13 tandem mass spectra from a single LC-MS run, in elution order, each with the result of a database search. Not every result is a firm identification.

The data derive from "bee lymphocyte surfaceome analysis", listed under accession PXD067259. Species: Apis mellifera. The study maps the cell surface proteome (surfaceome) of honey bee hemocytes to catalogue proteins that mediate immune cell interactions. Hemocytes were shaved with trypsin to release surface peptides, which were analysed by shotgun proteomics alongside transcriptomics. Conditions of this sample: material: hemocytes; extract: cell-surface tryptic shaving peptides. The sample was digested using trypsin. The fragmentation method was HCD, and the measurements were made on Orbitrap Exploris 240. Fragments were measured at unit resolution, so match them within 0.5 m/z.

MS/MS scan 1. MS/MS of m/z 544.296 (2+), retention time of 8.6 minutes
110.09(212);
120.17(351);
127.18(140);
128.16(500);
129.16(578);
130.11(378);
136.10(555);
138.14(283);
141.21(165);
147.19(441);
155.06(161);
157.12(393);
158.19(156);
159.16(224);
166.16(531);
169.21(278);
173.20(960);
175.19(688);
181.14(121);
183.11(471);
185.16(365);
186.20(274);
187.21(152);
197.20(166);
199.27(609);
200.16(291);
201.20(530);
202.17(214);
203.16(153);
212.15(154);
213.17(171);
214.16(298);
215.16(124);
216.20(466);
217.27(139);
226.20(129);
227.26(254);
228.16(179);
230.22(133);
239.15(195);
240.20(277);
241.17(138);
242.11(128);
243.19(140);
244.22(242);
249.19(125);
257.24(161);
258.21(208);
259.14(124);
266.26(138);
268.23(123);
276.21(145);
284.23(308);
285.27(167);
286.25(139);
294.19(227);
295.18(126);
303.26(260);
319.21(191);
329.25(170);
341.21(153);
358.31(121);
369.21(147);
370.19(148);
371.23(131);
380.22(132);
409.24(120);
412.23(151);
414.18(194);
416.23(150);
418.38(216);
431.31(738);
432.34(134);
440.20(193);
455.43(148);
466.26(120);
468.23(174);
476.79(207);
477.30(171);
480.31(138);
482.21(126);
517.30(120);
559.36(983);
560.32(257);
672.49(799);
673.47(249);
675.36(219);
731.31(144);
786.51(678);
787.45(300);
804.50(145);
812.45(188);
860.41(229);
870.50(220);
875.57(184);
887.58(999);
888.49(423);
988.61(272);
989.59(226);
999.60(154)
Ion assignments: none made
Best match: unassigned
Observed mass: 1086.577 Da

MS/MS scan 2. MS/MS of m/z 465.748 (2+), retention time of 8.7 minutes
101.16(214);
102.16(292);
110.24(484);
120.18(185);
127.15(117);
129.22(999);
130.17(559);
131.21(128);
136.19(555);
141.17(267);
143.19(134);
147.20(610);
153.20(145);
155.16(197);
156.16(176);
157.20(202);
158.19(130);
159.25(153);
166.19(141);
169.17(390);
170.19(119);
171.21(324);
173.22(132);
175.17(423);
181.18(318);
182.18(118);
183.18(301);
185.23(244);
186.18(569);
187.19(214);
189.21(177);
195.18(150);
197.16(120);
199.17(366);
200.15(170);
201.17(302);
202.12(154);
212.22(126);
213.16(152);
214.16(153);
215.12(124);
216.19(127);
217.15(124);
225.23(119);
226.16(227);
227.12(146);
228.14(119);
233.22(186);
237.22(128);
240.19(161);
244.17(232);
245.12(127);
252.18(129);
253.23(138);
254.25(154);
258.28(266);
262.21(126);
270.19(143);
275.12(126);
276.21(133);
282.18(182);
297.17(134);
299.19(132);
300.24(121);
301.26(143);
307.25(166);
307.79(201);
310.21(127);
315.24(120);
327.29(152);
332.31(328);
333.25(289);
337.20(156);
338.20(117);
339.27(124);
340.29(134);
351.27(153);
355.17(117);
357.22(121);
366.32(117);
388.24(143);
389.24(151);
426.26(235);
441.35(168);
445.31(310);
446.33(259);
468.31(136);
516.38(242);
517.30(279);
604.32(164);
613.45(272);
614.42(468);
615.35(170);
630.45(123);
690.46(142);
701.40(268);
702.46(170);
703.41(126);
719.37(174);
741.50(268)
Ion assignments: 147.20 y1+ +K; 275.12 y2+ +Q; 332.31 y3+ +G; 445.31 y4+ +I; 516.38 y5+ +A; 613.45 y6+ +P; 129.22 y1-H2O+; 199.17 b2-H2O+; 468.31 b5-H2O+; 102.16 a1+; 189.21 a2+
Best match: ESTPAIGQK
Certainty: 0.90
Chemical formula: C39H67N11O15
Theoretical neutral mass: 929.4818 Da
Bond coverage: 6 of 8
Observed mass: 929.481 Da

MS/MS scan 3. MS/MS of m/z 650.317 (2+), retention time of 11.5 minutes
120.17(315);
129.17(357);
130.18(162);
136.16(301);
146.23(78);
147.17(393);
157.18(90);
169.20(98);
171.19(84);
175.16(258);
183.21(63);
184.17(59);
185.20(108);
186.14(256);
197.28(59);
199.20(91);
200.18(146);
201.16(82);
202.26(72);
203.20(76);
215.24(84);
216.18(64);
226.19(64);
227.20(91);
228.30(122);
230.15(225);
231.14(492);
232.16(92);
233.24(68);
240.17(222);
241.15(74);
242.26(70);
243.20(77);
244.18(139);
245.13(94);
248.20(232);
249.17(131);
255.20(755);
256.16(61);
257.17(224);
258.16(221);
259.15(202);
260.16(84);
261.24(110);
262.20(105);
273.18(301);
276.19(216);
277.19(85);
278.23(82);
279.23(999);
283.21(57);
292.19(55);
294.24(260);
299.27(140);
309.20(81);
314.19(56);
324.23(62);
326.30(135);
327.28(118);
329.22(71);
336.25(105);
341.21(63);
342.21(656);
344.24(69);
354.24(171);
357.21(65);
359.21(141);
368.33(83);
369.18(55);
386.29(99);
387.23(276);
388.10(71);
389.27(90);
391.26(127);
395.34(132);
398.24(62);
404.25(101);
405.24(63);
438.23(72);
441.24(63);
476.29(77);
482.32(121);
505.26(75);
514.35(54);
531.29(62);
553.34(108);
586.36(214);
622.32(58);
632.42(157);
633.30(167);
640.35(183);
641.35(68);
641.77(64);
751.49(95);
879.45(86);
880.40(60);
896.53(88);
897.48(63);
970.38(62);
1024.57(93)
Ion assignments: none made
Best match: unidentified
Observed mass: 1298.619 Da

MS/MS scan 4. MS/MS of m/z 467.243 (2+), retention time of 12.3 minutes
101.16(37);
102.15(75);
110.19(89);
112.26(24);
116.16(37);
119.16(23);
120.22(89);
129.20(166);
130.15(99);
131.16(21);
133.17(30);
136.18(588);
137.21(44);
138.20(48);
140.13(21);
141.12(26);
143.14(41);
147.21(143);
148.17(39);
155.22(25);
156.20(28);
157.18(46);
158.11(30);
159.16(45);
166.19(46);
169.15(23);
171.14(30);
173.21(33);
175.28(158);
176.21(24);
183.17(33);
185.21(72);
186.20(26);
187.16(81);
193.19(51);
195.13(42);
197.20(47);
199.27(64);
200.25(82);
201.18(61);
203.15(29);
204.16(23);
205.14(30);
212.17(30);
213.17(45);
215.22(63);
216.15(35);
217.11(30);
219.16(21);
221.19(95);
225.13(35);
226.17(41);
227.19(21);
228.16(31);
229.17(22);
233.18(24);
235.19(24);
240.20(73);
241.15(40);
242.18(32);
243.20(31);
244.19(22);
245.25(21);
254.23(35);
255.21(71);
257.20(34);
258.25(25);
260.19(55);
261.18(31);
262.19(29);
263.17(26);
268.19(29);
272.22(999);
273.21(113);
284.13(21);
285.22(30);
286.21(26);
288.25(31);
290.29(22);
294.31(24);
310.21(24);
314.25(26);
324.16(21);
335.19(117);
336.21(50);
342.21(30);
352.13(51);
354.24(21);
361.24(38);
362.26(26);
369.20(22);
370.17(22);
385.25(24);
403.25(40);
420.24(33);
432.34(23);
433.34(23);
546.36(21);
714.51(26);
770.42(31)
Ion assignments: 175.28 y1+ +R; 272.22 y2+ +P; 221.19 b2+ +YG; 335.19 b3+ +N; 203.15 b2-H2O+; 193.19 a2+
Best match: YGNIVDPR
Certainty: 0.70
Also possible: another sequence or form, 0.30
Observed mass: 932.471 Da

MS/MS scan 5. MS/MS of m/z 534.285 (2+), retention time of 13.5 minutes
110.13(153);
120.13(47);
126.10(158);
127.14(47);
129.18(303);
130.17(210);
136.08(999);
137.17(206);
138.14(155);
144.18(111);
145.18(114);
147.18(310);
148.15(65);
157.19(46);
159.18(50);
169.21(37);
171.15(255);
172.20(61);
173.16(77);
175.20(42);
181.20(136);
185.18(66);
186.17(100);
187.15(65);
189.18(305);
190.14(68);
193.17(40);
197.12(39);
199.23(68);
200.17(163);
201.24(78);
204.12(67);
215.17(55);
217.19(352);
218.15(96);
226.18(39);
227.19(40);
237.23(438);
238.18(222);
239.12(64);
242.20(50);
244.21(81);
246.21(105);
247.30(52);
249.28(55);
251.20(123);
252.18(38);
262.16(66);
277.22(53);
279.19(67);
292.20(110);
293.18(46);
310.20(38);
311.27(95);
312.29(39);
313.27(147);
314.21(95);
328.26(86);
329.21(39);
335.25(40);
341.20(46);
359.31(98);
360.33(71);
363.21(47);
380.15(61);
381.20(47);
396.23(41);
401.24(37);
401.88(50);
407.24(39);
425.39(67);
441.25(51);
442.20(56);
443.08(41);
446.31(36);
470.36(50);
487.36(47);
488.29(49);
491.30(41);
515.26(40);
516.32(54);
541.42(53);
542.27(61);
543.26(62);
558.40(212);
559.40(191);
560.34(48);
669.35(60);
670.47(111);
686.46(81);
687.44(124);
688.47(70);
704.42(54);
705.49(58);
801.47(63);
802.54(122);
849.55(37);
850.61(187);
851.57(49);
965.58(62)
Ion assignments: none made
Best match: not identified
Observed mass: 1066.555 Da

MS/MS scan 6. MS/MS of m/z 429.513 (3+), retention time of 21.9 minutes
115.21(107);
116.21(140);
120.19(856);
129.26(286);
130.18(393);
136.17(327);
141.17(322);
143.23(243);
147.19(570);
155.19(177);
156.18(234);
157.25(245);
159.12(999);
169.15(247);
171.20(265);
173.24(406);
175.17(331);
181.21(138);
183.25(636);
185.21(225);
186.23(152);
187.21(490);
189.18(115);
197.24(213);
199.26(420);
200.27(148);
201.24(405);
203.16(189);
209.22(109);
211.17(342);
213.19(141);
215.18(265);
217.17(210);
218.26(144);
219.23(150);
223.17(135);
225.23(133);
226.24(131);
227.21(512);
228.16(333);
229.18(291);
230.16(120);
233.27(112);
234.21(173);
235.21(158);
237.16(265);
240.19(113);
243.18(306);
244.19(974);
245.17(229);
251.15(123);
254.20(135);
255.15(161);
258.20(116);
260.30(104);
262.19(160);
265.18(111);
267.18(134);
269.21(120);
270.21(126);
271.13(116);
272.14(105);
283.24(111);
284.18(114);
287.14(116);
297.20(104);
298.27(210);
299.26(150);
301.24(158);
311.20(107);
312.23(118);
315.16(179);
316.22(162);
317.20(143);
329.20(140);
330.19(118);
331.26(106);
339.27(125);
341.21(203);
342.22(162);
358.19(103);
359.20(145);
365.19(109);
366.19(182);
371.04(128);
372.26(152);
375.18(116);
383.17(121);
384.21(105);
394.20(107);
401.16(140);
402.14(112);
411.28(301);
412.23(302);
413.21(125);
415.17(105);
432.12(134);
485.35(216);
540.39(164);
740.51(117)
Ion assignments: none made
Best match: none found
Observed mass: 1285.517 Da

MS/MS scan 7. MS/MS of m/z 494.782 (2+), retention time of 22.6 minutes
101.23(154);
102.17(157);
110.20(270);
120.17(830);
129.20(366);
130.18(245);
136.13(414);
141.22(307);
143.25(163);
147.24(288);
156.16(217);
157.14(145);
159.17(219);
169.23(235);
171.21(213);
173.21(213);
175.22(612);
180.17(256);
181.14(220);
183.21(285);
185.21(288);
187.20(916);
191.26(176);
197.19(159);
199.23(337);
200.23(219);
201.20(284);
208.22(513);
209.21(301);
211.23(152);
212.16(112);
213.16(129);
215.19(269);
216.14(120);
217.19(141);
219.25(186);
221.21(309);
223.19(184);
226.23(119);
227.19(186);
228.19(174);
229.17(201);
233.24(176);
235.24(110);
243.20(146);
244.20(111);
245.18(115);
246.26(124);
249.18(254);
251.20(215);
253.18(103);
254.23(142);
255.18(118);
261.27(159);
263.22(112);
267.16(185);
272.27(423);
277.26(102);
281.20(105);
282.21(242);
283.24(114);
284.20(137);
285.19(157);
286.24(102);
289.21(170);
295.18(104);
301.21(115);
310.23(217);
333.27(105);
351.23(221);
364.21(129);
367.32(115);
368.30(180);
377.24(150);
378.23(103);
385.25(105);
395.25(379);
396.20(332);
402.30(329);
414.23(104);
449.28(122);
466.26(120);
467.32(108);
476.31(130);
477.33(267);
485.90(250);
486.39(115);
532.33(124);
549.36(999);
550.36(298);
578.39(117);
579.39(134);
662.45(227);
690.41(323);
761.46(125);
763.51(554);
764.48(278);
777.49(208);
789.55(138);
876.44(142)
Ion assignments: 175.22 y1+ +R; 289.21 y2+ +N; 402.30 y3+ +L; 549.36 y4+ +F; 662.45 y5+ +I; 763.51 y6+ +T; 226.23 b2+ +QP; 208.22 b2-H2O+; 310.23 b3-NH3+; 101.23 a1+; 485.90 precursor-H2O++; 120.17 imm(F); 550.36 y4+ iso1; 764.48 y6+ iso1
Best match: QPTIFLNR
Certainty: 0.95
Chemical formula: C45H73N13O12
Theoretical neutral mass: 987.5502 Da
Bond coverage: 6 of 7
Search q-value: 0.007
Protein match: Small ribosomal subunit protein uS17 (724868, A0A7M7LMT9)
Organism: Apis mellifera
Observed mass: 987.549 Da

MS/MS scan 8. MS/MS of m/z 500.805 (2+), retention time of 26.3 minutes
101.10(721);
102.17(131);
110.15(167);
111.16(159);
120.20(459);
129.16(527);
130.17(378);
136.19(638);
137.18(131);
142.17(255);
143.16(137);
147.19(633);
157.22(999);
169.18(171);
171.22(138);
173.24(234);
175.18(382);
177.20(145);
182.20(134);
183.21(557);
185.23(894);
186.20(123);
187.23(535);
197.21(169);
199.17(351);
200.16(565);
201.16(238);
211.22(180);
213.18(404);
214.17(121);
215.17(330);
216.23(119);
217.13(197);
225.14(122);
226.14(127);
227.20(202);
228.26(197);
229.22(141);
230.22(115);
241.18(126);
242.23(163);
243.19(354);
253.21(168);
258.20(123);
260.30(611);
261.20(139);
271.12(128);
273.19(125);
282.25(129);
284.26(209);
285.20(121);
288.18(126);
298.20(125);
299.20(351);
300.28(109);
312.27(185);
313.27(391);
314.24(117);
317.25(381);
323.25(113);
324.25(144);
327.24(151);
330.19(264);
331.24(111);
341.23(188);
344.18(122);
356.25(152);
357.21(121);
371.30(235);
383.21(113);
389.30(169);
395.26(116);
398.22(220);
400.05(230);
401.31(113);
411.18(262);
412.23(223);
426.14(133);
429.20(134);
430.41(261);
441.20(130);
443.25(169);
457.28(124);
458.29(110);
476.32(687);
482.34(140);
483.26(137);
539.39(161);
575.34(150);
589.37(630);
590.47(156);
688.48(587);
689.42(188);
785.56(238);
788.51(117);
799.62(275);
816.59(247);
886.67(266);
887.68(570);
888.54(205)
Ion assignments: 147.19 y1+ +K; 260.30 y2+ +I; 389.30 y3+ +E; 476.32 y4+ +S; 589.37 y5+ +I; 887.68 y8+ +QGL; 242.23 b2+ +IQ; 299.20 b3+ +G; 129.16 y1-H2O+; 225.14 b2-NH3+; 282.25 b3-NH3+; 395.26 b4-NH3+; 371.30 y3-H2O+ or y7-H2O++; 590.47 y5+ iso1; 888.54 y8+ iso1
Best match: IQGLISEIK
Certainty: 0.80
Also possible: IAKLDAELK, 0.10
Another sequence also explains some of the peaks.
Observed mass: 999.595 Da

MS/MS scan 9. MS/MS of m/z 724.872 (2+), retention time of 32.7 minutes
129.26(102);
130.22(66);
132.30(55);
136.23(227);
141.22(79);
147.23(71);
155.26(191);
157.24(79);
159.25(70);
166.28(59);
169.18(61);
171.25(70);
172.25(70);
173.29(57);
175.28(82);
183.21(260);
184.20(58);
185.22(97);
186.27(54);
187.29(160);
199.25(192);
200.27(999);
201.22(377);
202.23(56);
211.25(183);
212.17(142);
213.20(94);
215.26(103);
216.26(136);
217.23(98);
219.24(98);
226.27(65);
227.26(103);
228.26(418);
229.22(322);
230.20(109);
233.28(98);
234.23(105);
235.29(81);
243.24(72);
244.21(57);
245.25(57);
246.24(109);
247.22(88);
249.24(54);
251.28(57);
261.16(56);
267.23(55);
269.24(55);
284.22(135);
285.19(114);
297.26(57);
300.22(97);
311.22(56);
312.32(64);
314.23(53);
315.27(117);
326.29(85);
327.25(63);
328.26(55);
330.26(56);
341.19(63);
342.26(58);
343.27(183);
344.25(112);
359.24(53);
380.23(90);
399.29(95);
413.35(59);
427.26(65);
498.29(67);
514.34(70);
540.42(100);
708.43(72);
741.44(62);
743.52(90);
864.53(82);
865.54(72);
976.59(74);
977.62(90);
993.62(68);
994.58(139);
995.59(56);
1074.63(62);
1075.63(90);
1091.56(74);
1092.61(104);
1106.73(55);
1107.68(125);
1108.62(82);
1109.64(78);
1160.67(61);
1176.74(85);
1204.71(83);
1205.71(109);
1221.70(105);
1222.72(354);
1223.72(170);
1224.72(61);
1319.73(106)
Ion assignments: none made
Best match: not identified
Observed mass: 1447.729 Da

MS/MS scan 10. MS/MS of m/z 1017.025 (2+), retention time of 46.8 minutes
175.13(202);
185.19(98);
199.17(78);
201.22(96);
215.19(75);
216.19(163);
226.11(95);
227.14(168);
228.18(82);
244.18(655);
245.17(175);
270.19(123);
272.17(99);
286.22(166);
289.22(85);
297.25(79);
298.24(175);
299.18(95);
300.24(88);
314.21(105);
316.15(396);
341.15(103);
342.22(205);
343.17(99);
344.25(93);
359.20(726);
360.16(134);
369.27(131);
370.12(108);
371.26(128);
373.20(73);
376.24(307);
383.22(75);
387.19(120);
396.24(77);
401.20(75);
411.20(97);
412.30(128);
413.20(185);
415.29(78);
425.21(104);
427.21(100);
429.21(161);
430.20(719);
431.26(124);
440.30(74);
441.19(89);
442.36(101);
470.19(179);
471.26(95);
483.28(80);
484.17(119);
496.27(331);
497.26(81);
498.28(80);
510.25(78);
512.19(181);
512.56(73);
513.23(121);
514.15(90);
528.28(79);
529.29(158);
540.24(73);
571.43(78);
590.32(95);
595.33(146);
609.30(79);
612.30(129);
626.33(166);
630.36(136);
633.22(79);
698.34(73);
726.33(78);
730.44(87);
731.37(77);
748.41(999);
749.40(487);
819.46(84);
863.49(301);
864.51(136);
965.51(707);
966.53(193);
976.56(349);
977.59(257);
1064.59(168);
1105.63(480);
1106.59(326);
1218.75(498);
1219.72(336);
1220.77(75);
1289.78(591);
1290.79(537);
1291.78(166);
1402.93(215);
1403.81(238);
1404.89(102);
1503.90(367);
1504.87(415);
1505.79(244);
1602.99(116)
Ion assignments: 496.27 y4+; 595.33 y5+ +V; 965.51 y9+; 483.28 y9++; 1064.59 y10+ +V; 316.15 b3+ +EDA; 429.21 b4+ +L; 528.28 b5+ +V; 227.14 b2-H2O+; 298.24 b3-H2O+; 411.20 b4-H2O+; 510.25 b5-H2O+; 401.20 a4+; 497.26 y4+ iso1; 966.53 y9+ iso1
Best match: EDALVTLNLVPGSEVYGEK
Certainty: 0.90
Also possible: NEDAVTLALELDGTTISNR as its M+1 isotope, 0.05
Another sequence also explains some of the peaks.
Chemical formula: C90H145N21O32
Theoretical neutral mass: 2032.0365 Da
Bond coverage: 7 of 18
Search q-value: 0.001
Protein match: rRNA 2'-O-methyltransferase fibrillarin (551992, A0A7M7TFY8)
Organism: Apis mellifera
Observed mass: 2032.035 Da

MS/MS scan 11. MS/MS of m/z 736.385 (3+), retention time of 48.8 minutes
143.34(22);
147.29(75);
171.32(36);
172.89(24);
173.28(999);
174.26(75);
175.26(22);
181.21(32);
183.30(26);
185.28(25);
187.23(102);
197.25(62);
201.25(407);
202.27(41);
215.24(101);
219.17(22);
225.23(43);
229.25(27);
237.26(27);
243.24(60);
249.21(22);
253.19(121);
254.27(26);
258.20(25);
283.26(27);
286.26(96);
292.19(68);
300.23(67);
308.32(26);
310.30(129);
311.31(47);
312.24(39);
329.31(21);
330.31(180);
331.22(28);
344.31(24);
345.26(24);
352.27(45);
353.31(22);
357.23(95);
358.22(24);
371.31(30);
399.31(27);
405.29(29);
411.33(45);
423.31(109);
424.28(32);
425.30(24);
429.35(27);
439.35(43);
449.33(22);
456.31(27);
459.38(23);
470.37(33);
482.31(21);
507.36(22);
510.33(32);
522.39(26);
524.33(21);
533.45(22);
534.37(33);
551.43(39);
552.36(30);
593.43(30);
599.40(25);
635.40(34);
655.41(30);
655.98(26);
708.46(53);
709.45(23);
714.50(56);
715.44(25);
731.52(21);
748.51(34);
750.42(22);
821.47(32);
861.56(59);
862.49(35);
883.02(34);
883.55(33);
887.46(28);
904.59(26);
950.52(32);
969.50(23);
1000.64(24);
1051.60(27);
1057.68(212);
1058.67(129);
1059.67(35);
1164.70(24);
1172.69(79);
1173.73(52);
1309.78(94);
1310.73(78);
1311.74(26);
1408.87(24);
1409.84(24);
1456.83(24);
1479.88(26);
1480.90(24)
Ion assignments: none made
Best match: no confident match
Observed mass: 2206.133 Da

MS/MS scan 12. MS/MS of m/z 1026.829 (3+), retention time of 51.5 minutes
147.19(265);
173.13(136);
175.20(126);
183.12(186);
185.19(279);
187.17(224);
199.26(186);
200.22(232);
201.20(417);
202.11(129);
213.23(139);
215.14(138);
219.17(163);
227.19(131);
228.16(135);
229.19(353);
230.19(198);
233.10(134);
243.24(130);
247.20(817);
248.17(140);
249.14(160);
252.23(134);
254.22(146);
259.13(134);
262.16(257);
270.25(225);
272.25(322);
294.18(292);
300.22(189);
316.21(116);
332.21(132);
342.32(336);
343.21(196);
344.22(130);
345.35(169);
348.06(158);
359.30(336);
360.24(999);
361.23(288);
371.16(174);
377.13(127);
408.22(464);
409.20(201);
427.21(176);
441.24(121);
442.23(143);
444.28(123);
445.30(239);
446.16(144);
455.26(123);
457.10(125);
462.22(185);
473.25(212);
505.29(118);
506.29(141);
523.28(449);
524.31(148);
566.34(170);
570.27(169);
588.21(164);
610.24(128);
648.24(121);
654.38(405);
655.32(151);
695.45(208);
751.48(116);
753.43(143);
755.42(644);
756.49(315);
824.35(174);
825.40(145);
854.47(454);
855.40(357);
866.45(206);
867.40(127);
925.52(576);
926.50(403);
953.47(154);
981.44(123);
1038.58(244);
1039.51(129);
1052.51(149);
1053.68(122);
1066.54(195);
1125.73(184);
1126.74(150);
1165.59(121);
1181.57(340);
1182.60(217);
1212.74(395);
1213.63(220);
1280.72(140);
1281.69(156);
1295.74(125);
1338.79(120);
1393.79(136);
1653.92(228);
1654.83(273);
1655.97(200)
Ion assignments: none made
Best match: not identified
Observed mass: 3077.465 Da

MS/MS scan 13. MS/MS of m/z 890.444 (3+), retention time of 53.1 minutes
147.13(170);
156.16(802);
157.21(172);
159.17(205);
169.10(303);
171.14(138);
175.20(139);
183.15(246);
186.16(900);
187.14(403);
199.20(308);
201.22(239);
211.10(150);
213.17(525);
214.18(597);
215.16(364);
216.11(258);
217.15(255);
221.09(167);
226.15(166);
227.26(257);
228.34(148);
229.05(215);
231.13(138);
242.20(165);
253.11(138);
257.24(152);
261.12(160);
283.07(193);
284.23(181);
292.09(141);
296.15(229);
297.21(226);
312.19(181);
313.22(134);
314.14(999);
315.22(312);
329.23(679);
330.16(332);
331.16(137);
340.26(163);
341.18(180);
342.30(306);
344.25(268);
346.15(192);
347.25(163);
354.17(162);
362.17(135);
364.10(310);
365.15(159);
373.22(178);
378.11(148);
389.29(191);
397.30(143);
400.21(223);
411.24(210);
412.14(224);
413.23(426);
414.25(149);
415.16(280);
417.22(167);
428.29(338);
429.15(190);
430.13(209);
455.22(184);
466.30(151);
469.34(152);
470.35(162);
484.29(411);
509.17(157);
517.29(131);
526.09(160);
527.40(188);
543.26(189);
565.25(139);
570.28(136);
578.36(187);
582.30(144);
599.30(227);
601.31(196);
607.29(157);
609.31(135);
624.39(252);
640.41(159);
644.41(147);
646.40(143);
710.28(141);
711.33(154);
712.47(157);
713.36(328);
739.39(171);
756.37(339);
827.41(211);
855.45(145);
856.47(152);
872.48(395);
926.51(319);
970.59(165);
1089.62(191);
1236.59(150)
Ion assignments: none made
Best match: unassigned
Observed mass: 2668.310 Da